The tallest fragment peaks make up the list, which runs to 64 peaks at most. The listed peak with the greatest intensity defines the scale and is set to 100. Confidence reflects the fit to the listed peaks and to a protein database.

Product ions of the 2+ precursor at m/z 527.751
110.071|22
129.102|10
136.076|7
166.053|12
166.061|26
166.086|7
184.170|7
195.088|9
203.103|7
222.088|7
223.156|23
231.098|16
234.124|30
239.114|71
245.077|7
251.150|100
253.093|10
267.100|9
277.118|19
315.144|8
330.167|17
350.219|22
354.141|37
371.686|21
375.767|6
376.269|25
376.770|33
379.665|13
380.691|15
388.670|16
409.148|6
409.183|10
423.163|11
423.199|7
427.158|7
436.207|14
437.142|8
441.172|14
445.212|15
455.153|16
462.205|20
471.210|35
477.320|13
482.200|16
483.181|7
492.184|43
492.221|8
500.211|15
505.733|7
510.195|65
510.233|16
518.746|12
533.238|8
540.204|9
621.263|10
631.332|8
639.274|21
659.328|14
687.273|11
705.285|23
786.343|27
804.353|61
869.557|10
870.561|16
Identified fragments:
166.086 → y1
533.238 → y4
705.285 → y6
804.353 → y7
471.210 → y8²⁺
251.150 → b2
350.219 → b3
659.328 → b6
330.167 → b6²⁺
380.691 → b7²⁺
445.212 → b8²⁺
277.118 → y2-H2O
687.273 → y6-H2O
786.343 → y7-H2O
462.205 → y8-H2O²⁺
371.686 → b7-H2O²⁺
436.207 → b8-H2O²⁺
223.156 → a2
631.332 → a6
518.746 → p-H2O²⁺
203.103 → internal-TE-CO
231.098 → internal-TE
239.114 → internal-HT
253.093 → internal-DH
354.141 → internal-DHT
409.183 → internal-HVGD
483.181 → internal-DHTE
110.071 → immonium H
Proposed sequence: LHVGDHTEF (prob. 99%)
Mods: none
Calculated monoisotopic mass: 1053.4880 Da
Explained intensity: 55%
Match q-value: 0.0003
Organism: Homo sapiens

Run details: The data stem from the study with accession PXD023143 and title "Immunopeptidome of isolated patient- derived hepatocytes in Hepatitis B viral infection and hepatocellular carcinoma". Sampled organism(s): Homo sapiens. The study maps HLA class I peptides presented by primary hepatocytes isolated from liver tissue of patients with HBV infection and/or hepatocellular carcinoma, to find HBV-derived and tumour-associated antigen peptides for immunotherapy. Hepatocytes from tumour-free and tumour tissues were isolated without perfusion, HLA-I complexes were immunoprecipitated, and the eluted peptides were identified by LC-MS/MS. No digest: the peptides were measured without adding a protease. The instrument in this experiment was Orbitrap Fusion Lumos; ions were fragmented by HCD.